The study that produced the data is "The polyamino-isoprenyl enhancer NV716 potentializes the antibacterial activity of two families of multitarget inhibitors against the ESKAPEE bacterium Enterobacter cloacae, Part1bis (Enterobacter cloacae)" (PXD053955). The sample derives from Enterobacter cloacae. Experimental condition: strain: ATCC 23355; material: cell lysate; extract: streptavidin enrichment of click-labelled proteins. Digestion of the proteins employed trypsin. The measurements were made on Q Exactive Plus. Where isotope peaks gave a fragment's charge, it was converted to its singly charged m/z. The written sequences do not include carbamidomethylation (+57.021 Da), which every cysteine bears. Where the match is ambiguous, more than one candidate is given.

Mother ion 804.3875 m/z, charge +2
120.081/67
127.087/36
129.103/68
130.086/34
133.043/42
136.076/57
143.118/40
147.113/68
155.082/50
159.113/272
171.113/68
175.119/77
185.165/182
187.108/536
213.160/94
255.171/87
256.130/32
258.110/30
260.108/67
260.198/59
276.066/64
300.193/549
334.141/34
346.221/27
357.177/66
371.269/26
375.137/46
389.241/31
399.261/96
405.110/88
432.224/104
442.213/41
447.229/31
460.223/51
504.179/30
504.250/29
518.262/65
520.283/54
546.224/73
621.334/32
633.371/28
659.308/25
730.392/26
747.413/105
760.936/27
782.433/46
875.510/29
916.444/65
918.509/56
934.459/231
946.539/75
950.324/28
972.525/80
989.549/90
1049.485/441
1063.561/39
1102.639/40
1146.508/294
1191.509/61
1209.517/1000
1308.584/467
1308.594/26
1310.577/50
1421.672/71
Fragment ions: 147.113 = y(1) +K, 260.198 = y(2) +L, 389.241 = y(3) +E, 520.283 = y(4) +M, 621.334 = y(5) +T, 934.459 = y(8) +EPS, 1049.485 = y(9) +D, 1209.517 = y(10) +C, 1308.584 = y(11) +V, 1421.672 = y(12) +I, 187.108 = b(2) +SV, 300.193 = b(3) +I, 399.261 = b(4) +V, 129.103 = y(1)-H2O, 130.086 = y(1)-NH3, 916.444 = y(8)-H2O, 1191.509 = y(10)-H2O, 159.113 = a(2), 371.269 = a(4), 185.165 = int(VI-CO), 213.160 = int(VI), 260.108 = int(VC), 276.066 = int(CD), 375.137 = int(VCD), 405.110 = int(CDE), 504.179 = int(VCDE), 546.224 = int(PSTME), 659.308 = int(PSTMEL), 133.043 = imm. C(cam)
Top candidate: SVIVCDEPSTMELK, probability 99%
Modified residues: only the fixed ones | Elemental formula: C67H114N16O25S2 | Share of listed intensity explained: 71% | Bonds covered: 10 of 13 | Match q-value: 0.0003 | Protein match: Glucosamine-6-phosphate deaminase (nagB, A0A7H8UJ96) | Organism: Enterobacter cloacae | Residues whose order the peaks leave open: S1-V2, E7-S9